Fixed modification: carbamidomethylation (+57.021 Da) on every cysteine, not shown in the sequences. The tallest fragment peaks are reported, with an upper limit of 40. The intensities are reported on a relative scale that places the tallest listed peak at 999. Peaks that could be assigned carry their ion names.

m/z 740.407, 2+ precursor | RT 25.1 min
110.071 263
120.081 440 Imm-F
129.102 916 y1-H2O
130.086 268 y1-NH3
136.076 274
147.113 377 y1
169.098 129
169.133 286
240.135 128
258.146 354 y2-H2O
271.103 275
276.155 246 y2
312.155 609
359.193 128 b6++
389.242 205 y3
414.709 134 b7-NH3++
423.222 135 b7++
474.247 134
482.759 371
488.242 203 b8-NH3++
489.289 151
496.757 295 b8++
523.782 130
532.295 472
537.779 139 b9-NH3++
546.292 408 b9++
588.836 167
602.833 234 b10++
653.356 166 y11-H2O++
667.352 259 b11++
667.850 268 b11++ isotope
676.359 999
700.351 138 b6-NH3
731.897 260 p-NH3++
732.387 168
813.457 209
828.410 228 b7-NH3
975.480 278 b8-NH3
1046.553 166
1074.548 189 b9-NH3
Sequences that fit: {"RAFRGEQFVLEK": "near certain"}
Calculated mass: 1478.7994 Da
Share of listed intensity explained: 56%
Backbone bonds with an ion: 6 of 11
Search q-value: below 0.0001
Organism: Mus musculus
Order not fixed by the main ion series: R1-E6

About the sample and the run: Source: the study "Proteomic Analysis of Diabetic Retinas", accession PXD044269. The specimen is from Mus musculus. Enzyme used for proteolysis: trypsin. Fragmentation by HCD; spectra measured on LTQ Orbitrap Velos.